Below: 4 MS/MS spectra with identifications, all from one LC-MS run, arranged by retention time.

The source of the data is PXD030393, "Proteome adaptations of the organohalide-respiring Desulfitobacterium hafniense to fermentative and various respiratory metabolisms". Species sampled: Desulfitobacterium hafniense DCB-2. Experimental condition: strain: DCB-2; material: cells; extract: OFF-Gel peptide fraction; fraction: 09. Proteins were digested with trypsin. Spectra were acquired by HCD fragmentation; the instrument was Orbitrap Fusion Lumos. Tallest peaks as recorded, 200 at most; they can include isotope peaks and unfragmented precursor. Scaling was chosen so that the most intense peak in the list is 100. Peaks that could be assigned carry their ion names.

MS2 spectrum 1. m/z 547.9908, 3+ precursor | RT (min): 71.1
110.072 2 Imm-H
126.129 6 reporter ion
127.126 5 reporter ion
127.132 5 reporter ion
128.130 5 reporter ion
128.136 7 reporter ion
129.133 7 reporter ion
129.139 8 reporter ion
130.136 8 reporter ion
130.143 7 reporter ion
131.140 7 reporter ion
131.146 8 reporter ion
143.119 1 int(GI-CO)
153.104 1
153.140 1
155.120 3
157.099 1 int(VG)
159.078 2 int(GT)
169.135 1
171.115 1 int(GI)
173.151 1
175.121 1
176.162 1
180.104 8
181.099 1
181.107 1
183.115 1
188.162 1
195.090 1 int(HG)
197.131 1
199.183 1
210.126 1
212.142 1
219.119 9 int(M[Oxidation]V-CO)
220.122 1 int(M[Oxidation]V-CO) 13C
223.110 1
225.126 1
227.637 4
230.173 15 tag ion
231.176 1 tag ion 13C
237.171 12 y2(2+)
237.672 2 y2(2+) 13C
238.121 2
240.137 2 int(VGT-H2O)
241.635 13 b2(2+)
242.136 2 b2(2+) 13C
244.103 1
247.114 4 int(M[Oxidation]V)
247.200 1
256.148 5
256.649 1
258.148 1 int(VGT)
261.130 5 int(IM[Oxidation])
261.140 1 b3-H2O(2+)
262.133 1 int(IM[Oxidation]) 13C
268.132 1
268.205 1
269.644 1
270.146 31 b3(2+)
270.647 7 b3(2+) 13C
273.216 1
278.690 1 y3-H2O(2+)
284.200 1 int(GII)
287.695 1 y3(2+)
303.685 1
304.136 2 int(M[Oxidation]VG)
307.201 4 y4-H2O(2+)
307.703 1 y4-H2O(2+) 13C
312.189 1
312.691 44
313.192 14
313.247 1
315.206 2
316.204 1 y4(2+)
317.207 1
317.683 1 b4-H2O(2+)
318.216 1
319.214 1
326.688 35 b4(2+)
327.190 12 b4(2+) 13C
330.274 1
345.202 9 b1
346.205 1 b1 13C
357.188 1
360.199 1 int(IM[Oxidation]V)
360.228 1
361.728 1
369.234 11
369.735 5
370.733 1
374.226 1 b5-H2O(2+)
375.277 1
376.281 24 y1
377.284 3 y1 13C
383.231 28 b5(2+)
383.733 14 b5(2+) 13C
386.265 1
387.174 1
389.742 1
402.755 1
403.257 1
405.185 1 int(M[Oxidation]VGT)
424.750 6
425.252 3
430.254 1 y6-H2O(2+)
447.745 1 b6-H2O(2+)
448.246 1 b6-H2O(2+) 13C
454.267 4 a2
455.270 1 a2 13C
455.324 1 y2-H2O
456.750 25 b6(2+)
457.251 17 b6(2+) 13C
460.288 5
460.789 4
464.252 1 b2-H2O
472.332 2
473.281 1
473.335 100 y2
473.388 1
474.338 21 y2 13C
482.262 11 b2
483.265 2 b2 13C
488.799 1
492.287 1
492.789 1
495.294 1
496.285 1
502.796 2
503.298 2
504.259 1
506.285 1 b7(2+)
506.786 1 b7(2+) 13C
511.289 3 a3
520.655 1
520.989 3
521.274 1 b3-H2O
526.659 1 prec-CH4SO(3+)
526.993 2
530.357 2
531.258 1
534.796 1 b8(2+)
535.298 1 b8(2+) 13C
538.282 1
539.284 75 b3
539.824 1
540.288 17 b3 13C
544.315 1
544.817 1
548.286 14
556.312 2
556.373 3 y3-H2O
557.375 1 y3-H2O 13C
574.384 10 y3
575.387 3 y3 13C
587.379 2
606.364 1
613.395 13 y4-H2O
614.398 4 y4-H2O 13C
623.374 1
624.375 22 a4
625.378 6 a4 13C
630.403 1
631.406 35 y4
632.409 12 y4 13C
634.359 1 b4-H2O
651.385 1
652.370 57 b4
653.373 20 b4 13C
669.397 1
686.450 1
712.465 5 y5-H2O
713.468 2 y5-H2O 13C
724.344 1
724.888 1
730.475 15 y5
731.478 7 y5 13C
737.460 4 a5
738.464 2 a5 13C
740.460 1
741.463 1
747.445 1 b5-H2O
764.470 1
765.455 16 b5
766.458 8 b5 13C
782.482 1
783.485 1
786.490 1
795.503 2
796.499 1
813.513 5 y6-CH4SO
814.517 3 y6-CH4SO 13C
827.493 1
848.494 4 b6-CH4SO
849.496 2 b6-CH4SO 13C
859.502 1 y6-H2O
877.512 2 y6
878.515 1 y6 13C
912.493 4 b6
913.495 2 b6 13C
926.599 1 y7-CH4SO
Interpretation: [TMT6plex]-DHGIIM[Oxidation]VGTPK[TMT6plex] (prob. 0.99)
Modified residues: a TMT 6/10/11-plex tag on the N-terminus, oxidation on M6 and a TMT 6/10/11-plex tag on K11
Bonds covered: 10 of 10

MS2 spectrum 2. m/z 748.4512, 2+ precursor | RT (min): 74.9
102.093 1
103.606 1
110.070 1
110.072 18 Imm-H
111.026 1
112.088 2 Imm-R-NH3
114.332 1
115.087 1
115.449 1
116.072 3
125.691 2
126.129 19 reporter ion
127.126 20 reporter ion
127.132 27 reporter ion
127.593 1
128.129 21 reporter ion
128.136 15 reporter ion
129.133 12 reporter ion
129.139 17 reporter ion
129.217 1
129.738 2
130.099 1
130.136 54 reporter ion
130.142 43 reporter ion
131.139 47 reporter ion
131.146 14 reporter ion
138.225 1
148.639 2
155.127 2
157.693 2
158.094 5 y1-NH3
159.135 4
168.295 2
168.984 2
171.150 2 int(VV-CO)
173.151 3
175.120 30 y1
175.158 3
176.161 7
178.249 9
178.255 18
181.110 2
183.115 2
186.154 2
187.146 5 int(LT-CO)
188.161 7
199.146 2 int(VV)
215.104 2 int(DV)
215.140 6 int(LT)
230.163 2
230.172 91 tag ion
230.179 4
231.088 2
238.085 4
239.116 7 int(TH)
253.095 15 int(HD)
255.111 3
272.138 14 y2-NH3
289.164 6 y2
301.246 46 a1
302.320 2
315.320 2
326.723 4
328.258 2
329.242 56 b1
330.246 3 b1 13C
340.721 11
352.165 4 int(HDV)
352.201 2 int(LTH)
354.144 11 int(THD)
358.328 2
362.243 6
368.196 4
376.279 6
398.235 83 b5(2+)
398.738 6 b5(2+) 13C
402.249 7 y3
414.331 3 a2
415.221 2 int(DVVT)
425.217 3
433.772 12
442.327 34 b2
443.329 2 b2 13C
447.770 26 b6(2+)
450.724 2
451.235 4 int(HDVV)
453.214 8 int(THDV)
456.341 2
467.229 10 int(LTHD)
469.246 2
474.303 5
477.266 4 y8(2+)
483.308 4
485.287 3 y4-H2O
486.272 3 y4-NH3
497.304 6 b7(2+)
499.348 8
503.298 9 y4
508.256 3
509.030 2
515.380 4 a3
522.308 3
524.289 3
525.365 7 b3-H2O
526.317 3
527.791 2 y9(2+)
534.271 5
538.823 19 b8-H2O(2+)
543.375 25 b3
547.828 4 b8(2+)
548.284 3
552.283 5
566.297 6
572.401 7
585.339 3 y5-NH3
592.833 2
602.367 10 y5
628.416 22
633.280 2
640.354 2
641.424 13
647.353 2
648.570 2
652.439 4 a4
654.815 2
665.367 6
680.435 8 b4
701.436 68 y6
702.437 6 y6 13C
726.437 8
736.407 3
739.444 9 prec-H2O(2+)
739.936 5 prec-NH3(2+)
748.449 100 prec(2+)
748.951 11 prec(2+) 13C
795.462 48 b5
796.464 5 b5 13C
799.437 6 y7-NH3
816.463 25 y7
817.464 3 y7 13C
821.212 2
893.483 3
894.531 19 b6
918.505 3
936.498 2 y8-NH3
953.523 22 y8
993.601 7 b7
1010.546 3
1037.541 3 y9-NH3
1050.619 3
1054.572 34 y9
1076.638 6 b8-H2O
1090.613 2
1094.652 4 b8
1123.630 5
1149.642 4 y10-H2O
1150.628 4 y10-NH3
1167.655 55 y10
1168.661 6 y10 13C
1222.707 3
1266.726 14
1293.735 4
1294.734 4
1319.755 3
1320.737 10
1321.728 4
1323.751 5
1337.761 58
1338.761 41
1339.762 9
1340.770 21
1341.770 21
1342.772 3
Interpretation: [TMT6plex]-VLTHDVVTLNR (prob. 0.99)
Modified residues: a TMT 6/10/11-plex tag on the N-terminus
Bonds covered: 10 of 10

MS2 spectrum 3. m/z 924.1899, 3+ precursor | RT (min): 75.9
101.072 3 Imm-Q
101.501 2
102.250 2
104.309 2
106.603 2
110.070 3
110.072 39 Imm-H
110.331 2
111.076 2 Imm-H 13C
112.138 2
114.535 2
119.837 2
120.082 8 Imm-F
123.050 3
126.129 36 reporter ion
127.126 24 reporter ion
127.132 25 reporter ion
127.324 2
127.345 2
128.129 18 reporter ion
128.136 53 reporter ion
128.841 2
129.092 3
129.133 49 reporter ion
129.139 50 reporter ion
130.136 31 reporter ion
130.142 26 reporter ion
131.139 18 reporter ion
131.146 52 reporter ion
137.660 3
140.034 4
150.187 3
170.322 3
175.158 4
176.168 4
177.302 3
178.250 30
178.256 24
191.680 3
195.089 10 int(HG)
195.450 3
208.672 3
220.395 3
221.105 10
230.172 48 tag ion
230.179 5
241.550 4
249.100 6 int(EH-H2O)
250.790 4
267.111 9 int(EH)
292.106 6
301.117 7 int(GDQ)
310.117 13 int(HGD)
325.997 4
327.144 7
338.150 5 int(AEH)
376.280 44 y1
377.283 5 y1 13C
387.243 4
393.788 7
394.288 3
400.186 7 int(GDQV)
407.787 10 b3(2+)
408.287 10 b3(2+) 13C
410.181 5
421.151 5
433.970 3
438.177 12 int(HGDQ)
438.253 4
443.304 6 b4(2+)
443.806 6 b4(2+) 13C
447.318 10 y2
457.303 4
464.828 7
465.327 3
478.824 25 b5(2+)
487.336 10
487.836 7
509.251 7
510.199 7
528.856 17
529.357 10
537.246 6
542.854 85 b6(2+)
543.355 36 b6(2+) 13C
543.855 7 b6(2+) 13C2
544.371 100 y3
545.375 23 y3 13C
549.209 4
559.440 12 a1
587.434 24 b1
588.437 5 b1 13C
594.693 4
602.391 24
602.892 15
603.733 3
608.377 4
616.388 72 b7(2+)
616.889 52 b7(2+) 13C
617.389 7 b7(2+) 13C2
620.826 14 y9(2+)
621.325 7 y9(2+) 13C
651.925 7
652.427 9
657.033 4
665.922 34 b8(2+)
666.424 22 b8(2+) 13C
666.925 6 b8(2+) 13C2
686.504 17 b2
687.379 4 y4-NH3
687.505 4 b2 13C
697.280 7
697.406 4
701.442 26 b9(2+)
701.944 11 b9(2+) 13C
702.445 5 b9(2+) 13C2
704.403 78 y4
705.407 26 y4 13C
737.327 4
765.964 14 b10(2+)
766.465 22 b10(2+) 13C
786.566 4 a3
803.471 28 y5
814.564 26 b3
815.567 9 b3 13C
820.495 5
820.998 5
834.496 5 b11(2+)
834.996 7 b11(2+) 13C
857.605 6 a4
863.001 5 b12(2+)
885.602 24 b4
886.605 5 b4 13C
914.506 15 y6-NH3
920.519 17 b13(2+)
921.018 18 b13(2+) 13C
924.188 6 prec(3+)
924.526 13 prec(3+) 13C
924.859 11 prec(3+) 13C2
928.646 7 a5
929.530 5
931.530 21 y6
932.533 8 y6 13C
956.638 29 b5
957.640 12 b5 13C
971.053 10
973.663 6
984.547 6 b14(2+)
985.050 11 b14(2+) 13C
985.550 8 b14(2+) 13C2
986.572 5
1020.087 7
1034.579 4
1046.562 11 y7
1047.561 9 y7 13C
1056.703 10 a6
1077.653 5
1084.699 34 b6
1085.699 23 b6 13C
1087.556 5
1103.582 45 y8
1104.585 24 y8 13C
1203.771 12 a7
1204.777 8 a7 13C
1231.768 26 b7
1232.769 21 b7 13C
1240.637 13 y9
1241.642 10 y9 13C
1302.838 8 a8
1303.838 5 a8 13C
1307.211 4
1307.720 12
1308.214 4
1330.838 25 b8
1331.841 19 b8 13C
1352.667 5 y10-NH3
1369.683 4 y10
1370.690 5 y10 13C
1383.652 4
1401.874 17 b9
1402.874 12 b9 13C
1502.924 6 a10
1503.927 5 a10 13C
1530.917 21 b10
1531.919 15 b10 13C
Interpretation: [TMT6plex]-K[TMT6plex]VQAAQFVAEHGDQVC[Carbamidomethyl]PAK[TMT6plex] (prob. 0.99)
Modified residues: a TMT 6/10/11-plex tag on the N-terminus, a TMT 6/10/11-plex tag on K1, carbamidomethylation on C16 and a TMT 6/10/11-plex tag on K19
Bonds covered: 18 of 18

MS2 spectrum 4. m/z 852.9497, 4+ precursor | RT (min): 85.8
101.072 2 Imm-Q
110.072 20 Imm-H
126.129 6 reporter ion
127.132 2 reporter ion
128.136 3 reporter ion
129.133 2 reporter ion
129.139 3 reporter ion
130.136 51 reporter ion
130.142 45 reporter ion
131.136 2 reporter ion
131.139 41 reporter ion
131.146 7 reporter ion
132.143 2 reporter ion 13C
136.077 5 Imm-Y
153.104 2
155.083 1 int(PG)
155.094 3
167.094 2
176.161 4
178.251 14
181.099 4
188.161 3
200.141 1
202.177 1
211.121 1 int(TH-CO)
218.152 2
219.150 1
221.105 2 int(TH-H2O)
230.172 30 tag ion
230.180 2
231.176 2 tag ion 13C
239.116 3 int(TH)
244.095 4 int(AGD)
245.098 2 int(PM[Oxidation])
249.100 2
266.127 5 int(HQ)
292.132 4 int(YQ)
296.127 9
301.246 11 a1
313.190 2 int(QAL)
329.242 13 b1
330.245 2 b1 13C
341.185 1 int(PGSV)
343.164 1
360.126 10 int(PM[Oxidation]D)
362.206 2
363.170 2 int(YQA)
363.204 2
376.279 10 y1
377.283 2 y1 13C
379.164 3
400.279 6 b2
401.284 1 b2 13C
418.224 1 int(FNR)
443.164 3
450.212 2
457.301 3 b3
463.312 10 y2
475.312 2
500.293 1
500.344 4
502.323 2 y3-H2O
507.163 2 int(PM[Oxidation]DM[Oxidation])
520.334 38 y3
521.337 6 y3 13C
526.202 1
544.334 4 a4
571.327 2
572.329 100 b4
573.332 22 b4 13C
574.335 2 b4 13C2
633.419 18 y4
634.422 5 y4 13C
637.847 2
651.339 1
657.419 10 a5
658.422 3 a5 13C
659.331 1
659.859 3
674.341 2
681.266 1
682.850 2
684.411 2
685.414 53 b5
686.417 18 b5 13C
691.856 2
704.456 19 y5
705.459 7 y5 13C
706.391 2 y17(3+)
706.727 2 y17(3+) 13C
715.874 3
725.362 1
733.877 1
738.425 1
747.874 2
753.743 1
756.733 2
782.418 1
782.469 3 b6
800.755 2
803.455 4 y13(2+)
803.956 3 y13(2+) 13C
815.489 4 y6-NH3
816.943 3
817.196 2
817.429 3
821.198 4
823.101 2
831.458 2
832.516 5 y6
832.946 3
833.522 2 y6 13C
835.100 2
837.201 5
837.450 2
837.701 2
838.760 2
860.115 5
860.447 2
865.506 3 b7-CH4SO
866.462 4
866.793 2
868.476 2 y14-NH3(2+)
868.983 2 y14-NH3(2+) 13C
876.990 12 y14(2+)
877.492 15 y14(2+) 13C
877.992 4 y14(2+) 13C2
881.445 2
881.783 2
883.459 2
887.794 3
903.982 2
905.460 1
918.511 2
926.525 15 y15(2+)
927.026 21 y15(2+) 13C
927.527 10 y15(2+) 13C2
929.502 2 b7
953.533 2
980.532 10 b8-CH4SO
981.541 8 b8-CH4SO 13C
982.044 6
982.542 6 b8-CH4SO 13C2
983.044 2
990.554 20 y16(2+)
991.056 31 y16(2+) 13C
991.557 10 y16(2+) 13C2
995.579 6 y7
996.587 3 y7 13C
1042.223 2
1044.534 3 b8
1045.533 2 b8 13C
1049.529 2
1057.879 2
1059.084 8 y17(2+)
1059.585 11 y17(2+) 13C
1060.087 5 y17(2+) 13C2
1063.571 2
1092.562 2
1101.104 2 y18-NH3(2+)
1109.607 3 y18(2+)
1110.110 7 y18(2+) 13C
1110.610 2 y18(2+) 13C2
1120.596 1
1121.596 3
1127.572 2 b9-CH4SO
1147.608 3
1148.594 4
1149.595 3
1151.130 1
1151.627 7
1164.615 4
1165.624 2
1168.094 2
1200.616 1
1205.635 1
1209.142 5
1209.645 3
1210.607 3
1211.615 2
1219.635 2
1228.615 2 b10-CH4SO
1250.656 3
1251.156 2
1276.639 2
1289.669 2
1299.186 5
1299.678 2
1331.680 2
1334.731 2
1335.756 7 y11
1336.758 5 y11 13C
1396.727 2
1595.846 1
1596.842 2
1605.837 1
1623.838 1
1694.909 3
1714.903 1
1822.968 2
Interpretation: [TMT6plex]-VAGDIPM[Oxidation]DM[Oxidation]THQVFNRPGSVYQALGSK[TMT6plex] (prob. 0.99)
Modified residues: a TMT 6/10/11-plex tag on the N-terminus, oxidation on M7, oxidation on M9 and a TMT 6/10/11-plex tag on K27
Bonds covered: 22 of 26